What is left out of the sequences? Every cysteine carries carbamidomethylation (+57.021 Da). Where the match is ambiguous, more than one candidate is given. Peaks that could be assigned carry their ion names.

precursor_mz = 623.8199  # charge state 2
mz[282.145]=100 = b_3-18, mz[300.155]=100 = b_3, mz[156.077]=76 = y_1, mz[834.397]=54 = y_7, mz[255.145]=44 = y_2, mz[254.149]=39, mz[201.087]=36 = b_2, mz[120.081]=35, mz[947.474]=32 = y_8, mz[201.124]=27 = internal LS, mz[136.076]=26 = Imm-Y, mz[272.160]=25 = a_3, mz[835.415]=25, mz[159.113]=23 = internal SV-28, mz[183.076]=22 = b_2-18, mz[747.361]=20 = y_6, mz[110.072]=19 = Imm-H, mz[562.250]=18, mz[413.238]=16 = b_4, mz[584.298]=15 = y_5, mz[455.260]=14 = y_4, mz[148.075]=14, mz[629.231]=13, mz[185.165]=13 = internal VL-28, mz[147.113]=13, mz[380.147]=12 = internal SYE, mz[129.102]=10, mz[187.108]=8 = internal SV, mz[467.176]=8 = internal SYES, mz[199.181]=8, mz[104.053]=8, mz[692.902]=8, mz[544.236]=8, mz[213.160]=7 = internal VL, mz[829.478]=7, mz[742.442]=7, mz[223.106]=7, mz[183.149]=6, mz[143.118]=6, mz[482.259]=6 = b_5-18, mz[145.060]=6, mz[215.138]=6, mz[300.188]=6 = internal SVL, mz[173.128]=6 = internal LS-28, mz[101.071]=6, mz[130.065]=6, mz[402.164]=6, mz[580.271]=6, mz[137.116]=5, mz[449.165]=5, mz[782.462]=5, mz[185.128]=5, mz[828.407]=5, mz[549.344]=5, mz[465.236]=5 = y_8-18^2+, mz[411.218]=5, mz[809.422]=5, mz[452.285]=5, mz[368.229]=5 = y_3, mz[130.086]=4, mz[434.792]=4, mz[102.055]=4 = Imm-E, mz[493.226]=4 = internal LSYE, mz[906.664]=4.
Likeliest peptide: (+42.01)-ASVLSYESLVH
Est. probability: 0.99
Elemental formula: C56H87N13O19; Precursor error: +0.9 ppm; Bond coverage: 9 of 10; Organism: Homo sapiens; Residues whose order the peaks leave open: A1-S2

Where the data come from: Species of origin: Homo sapiens. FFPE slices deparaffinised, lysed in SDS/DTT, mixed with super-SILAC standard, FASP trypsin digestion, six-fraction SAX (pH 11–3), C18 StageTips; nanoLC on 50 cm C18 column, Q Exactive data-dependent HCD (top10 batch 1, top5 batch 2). Conditions of this sample: material: formalin-fixed paraffin-embedded tumor tissue; clinical group: diffuse large B-cell lymphoma; mixed: patient tumor and super-SILAC cell line standard; extract: tryptic peptides, strong anion exchange fractionation. Fragment ions were generated by HCD.